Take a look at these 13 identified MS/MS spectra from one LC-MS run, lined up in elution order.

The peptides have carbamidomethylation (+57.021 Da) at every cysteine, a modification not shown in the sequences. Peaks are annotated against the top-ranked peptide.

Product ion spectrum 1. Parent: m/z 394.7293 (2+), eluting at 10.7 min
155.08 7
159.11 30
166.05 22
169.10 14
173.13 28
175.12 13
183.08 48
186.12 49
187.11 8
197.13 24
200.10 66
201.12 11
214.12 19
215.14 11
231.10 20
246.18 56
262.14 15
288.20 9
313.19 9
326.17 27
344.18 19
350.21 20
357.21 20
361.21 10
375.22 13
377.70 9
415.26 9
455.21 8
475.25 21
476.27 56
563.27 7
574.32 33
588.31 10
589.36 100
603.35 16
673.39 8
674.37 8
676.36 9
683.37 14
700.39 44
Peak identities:
y2	246.18
y3	375.22
y4	476.27
y5	589.36
b2	200.10
b3	313.19
y3-18	357.21
y6-17	700.39
y6-18^2	350.21
b2-17	183.08
int. IT-18	197.13
int. IT	215.14
int. TE	231.10
int. ITE-18	326.17
int. ITE	344.18
Sequence: AQITEVK
Reliability: 0.95
Bonds covered: 4 of 6; Order not fixed by the main ion series: A1-Q2, V6-K7

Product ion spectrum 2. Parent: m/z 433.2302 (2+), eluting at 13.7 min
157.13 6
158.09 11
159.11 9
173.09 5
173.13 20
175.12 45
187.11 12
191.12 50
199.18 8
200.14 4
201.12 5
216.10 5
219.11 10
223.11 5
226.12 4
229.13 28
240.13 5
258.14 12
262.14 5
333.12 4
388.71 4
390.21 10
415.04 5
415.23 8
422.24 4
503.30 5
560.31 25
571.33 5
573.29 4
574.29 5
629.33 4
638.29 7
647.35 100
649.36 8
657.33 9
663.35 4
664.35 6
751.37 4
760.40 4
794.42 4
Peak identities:
y1	175.12
y3	390.21
y4	503.30
y5	560.31
y6	647.35
y7	794.42
b2	219.11
y1-17	158.09
y6-18	629.33
y7-18^2	388.71
a2	191.12
int. QS	216.10
int. SGL-18	240.13
int. SGL	258.14
Sequence: AFSGLQSR
Reliability: 0.99
Bonds covered: 6 of 7; Order not fixed by the main ion series: Q6-S7

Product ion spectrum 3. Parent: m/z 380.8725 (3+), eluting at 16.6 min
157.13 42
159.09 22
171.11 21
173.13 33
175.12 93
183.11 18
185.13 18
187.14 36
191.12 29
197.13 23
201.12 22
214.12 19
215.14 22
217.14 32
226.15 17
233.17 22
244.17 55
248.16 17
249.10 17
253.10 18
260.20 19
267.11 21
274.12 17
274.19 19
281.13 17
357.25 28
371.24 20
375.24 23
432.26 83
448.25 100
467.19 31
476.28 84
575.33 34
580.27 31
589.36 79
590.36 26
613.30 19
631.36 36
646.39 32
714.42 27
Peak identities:
y1	175.12
y2	274.19
y4	448.25
b2	267.11
b4	467.19
b5	580.27
b2-18	249.10
Sequence: EHAELLSSVR
Reliability: 0.99
Bonds covered: 6 of 9; Order not fixed by the main ion series: E1-H2, A3-E4

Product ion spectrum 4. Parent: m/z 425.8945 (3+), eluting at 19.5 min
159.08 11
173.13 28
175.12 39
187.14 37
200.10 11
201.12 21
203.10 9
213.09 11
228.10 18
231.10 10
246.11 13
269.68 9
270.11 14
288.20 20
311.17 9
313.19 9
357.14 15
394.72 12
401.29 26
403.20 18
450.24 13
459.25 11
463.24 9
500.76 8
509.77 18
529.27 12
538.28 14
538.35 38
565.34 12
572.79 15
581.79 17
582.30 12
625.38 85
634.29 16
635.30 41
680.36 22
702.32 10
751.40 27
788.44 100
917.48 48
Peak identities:
y1	175.12
y2	288.20
y3	401.29
y4	538.35
y4^2	269.68
y5	625.38
y5^2	313.19
y6	788.44
y6^2	394.72
y7	917.48
y7^2	459.25
y8^2	509.77
y9^2	538.28
y10^2	581.79
b2	201.12
y7-18^2	450.24
y8-18^2	500.76
y9-18^2	529.27
y10-18^2	572.79
a2	173.13
int. GT	159.08
int. TE-28	203.10
int. TE-18	213.09
int. SGT-18	228.10
int. TE	231.10
int. SGT	246.11
Sequence: ISGTEYSHILR
Reliability: 0.99
Bonds covered: 10 of 10; Order not fixed by the main ion series: none

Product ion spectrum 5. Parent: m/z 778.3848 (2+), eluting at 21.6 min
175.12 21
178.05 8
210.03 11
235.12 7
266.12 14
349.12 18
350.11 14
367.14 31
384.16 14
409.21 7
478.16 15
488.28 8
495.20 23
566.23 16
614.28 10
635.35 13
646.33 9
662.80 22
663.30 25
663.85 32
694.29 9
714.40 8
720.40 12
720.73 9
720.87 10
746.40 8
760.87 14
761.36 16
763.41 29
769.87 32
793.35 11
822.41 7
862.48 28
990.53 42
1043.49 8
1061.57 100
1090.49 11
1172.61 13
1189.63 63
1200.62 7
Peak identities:
y1	175.12
y4	488.28
y5	635.35
y6	763.41
y7	862.48
y8	990.53
y9	1061.57
y10	1189.63
y11^2	663.85
y12^2	720.87
b3	367.14
b4	495.20
b5	566.23
b6	694.29
b7	793.35
y10-17	1172.61
b3-18	349.12
b3-17	350.11
b4-17	478.16
parent-17^2	769.87
int. HQ	266.12
Sequence: DNHQAQVQFALER
Reliability: 0.99
Bonds covered: 10 of 12; Order not fixed by the main ion series: A10-E12

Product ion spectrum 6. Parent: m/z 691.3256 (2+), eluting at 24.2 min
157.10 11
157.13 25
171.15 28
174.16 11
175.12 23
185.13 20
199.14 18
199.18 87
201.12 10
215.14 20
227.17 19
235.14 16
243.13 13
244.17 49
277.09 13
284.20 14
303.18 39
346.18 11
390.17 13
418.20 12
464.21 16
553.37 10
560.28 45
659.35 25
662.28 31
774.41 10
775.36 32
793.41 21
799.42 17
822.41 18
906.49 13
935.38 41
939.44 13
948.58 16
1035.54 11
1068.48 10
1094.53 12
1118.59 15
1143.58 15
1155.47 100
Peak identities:
y1	175.12
y2	303.18
y3	418.20
y5	662.28
y6	775.36
y7	935.38
y9	1155.47
b2	227.17
b3	284.20
a2	199.18
int. IE-28	215.14
int. IE	243.13
Sequence: LIGYCIEDDQR
Reliability: 0.99
Bonds covered: 8 of 10; Order not fixed by the main ion series: E7-D8
Probably co-isolated: VVM[+15.9949]ELYADTVPK/2 at m/z 690.86, with b2 199.14, y2 244.17, b3 346.18, y7 793.41, b7 822.41, y8 906.49

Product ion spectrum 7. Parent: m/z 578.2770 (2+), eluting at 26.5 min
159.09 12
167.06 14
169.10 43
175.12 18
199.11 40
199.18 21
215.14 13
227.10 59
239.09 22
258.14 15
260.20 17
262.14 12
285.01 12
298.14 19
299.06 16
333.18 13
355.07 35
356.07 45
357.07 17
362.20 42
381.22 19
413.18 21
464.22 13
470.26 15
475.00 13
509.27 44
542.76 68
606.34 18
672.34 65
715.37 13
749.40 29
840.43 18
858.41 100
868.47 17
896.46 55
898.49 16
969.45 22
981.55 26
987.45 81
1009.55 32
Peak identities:
y3	362.20
y4	509.27
y5	672.34
y6	858.41
y7	987.45
y8^2	542.76
b2	169.10
b3	298.14
y2-17	258.14
y7-18	969.45
int. PE-28	199.11
int. PE	227.10
int. PEW	413.18
imm. W	159.09
Sequence: APEWYFSQK
Reliability: 0.99
Bonds covered: 6 of 8; Order not fixed by the main ion series: S7-K9

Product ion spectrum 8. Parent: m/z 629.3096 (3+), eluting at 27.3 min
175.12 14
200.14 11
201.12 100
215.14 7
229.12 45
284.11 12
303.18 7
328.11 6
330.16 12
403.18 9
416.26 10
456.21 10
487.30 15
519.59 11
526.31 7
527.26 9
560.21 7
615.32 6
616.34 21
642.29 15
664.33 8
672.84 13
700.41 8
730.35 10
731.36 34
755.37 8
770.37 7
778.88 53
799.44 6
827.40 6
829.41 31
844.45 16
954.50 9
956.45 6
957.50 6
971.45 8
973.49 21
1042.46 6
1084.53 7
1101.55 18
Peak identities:
y1	175.12
y2	303.18
y3	416.26
y4	487.30
y5	616.34
y6	731.36
y7	844.45
y8	973.49
y9	1101.55
y10^2	615.32
y11^2	672.84
y12^2	730.35
y13^2	778.88
y13^3	519.59
y14^2	829.41
b2	229.12
b3	330.16
b9	1042.46
y9-17	1084.53
y13-17^2	770.37
a2	201.12
int. IT	215.14
int. PDD	328.11
int. PDDK	456.21
Sequence: DITPDDKQELDEALQR
Reliability: 0.99
Bonds covered: 14 of 15; Order not fixed by the main ion series: D1-I2

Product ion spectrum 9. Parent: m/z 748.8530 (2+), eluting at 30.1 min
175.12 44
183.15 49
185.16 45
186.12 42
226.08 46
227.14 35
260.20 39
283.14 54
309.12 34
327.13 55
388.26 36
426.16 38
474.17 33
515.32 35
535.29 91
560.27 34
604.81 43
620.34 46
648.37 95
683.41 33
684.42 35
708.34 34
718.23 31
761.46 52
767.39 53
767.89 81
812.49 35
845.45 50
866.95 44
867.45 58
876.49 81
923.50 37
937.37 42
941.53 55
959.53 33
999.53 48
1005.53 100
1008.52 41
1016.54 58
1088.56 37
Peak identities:
y2	260.20
y3	388.26
y4	535.29
y5	648.37
y6	761.46
y7	876.49
y8	1005.53
y7-64	812.49
y8-64	941.53
y9-64	1088.56
b2-18	226.08
b3-18	327.13
b4-18	474.17
b6-18	718.23
Sequence: ENTM[+15.9949]EDILM[+15.9949]QLK
Reliability: 0.99
Bonds covered: 7 of 11; Order not fixed by the main ion series: E1-M4, L11-K12

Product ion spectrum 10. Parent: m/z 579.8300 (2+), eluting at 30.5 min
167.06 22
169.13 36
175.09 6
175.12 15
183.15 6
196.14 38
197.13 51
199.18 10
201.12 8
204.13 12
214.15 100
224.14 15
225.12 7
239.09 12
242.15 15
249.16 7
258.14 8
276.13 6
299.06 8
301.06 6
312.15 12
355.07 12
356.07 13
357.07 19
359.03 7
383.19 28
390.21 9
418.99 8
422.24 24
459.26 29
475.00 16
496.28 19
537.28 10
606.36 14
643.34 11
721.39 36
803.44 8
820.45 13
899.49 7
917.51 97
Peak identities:
y3	422.24
y5	606.36
y6	721.39
y7	820.45
y8	917.51
y8^2	459.26
b2	242.15
y2-17	258.14
y7-17	803.44
b2-18	224.14
b2-17	225.12
a2	214.15
int. PV-28	169.13
int. PV	197.13
int. FQ	276.13
int. PVD	312.15
int. PVDA	383.19
int. PVDAI	496.28
int. PVDAIF	643.34
Sequence: QIPVDAIFQK
Reliability: 0.99
Bonds covered: 5 of 9; Order not fixed by the main ion series: Q1-I2, A6-I7, F8-K10

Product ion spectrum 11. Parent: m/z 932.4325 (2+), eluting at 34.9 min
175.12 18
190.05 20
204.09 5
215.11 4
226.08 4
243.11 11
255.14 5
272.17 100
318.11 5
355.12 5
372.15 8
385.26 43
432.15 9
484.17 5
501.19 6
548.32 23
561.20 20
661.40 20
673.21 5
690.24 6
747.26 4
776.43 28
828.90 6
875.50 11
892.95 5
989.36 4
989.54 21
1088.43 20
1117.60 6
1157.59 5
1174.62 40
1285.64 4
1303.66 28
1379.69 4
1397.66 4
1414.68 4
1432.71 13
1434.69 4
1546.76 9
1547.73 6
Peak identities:
y1	175.12
y2	272.17
y3	385.26
y4	548.32
y5	661.40
y6	776.43
y7	875.50
y8	989.54
y9	1117.60
y10	1174.62
y11	1303.66
y12	1432.71
y13	1546.76
b1	190.05
b2	318.11
b3	432.15
b4	561.20
b5	690.24
b6	747.26
b8	989.36
b9	1088.43
y2-17	255.14
y10-17	1157.59
y11-18	1285.64
y12-18	1414.68
y14-18^2	828.90
b5-17	673.21
int. QN-28	215.11
int. QN	243.11
int. QNE	372.15
int. QNEE	501.19
Sequence: [+42.0106]-M[+15.9949]QNEEGQNVDLYIPR
Reliability: 0.99
Bonds covered: 14 of 14; Order not fixed by the main ion series: none

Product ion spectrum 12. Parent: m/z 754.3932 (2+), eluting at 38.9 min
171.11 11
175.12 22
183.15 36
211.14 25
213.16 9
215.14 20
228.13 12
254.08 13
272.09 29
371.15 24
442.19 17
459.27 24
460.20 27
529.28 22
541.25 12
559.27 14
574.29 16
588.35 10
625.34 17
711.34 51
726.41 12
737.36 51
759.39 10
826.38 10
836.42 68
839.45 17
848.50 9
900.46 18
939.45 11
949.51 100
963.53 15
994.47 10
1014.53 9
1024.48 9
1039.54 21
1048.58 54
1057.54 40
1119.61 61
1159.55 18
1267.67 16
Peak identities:
y1	175.12
y4	459.27
y5	574.29
y6	737.36
y7	836.42
y8	949.51
y9	1048.58
y10	1119.61
b5	460.20
b6	559.27
b3-18	272.09
b4-18	371.15
b5-18	442.19
int. VA	171.11
int. VI	213.16
Sequence: DSSVAVIVYDVANR
Reliability: 0.99
Bonds covered: 8 of 13; Order not fixed by the main ion series: D1-V4, V11-N13

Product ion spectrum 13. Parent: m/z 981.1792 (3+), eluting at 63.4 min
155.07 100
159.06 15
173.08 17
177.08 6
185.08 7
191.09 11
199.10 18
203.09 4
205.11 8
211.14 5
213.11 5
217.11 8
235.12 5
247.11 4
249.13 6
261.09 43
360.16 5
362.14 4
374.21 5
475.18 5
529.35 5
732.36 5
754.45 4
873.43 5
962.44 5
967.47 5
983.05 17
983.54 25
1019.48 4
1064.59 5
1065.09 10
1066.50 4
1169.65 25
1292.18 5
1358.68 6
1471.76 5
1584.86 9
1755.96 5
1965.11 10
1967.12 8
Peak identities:
y4	529.35
y7	873.43
y11	1358.68
y12	1471.76
y13	1584.86
y17	1965.11
y17^2	983.05
y18^2	1064.59
y20^2	1169.65
b2	261.09
b3	360.16
b4	475.18
y8-18	983.54
int. M[+15.9949]VD	362.14
int. PLY	374.21
y18^2 iso1	1065.09
Sequence: [+42.0106]-AM[+15.9949]VDEPLYPIAVLIDELKNDDIQLR
Reliability: 0.90
Bonds covered: 11 of 24; Order not fixed by the main ion series: A1-M2, P6-L7, P9-V12, D15-K18, N19-D21, I22-R25

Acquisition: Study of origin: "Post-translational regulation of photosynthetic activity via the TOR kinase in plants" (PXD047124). Taxon: Nicotiana benthamiana. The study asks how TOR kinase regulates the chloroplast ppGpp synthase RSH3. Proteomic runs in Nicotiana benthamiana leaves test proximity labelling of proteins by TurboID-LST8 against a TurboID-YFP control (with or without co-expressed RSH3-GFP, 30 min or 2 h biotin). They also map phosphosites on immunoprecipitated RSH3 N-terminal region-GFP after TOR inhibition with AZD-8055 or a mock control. Conditions of this sample: material: leaf; treatment: biotin labelling; extract: streptavidin enrichment of biotinylated proteins. The peptides come from proteins digested with trypsin. The fragmentation method was HCD, and the measurements were made on Q Exactive.